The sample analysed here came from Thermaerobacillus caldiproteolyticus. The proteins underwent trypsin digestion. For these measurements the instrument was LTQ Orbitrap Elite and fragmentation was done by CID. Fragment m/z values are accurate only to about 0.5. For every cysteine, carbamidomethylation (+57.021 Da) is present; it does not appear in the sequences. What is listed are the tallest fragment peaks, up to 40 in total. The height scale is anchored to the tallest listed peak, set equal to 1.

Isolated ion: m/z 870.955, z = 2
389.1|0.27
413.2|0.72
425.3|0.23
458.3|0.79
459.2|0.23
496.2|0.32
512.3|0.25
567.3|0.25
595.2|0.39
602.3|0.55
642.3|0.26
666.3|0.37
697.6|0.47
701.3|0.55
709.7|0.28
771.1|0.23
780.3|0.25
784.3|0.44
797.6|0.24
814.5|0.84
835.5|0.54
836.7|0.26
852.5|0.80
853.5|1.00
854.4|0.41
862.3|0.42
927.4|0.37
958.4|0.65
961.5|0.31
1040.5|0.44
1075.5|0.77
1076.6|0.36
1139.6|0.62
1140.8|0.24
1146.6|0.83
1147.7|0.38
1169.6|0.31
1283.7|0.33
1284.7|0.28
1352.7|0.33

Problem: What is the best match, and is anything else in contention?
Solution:
  ISEQHANFIVNVGNAK, probability 99%

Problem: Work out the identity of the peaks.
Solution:
y4 389.1
y6 602.3
y7 701.3
y8 814.5
y9 961.5
y10 1075.5
y11 1146.6
y12 1283.7
y12^2+ 642.3
y14^2+ 771.1
b4 458.3
b5 595.2
b6 666.3
b7 780.3
b8 927.4
b9 1040.5
b10 1139.6
b12 1352.7
a5 567.3
parent-H2O^2+ 862.3
b4 M+1 459.2
y10 M+1 1076.6
b10 M+1 1140.8
y11 M+1 1147.7
y12 M+1 1284.7

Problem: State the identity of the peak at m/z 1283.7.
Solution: mz=1283.7; ion=y12; description=the last 12 residues (HANFIVNVGNAK), charge 1+